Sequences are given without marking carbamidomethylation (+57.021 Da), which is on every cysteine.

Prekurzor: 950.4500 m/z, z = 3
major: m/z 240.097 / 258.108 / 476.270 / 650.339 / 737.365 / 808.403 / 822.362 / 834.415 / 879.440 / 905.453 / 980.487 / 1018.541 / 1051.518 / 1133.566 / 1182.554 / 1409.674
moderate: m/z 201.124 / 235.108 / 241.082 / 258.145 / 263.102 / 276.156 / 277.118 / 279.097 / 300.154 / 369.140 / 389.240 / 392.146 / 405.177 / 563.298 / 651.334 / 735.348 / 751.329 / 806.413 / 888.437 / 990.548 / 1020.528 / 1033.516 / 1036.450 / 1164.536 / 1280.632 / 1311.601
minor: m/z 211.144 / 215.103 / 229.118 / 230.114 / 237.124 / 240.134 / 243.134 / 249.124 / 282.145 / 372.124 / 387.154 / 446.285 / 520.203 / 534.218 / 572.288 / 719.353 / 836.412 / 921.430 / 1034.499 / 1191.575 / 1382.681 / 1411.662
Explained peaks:
m/z 276.156: y2 +EK
m/z 389.240: y3 +L
m/z 476.270: y4 +S
m/z 563.298: y5 +S
m/z 650.339: y6 +S
m/z 737.365: y7 +S
m/z 808.403: y8 +A
m/z 879.440: y9 +A
m/z 980.487: y10 +T
m/z 1051.518: y11 +A
m/z 1182.554: y12 +M
m/z 1311.601: y13 +E
m/z 300.154: b2 +[Acetyl]-EK
m/z 258.145: y2-H2O
m/z 719.353: y7-H2O
m/z 1033.516: y11-H2O
m/z 1034.499: y11-NH3
m/z 1164.536: y12-H2O
m/z 282.145: b2-H2O
m/z 888.437: b7-H2O
m/z 201.124: internal SL
m/z 229.118: internal LD
m/z 230.114: internal AAS
m/z 235.108: internal DF-CO
m/z 240.097: internal EQ-H2O
m/z 243.134: internal LE
m/z 249.124: internal FE-CO
m/z 258.108: internal EQ
m/z 263.102: internal DF
m/z 277.118: internal FE
m/z 392.146: internal DFE
m/z 405.177: internal FEQ
m/z 520.203: internal DFEQ
m/z 534.218: internal FEQE
Possible identities:
1. [Acetyl]-EKLCYVALDFEQEMATAASSSSLEK [weak]
2. EK[Acetyl]LCYVALDFEQEMATAASSSSLEK [weak]
Too few site-determining ions to place the modification firmly.
Measured neutral mass: 2848.328 Da

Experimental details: Species sampled: Homo sapiens. Experimental condition: material: eutopic endometrial stromal cells; method: SILAC spike-in standard, Q Exactive LC-MS/MS. Peptides were generated by digestion with trypsin. Fragmentation mode: HCD.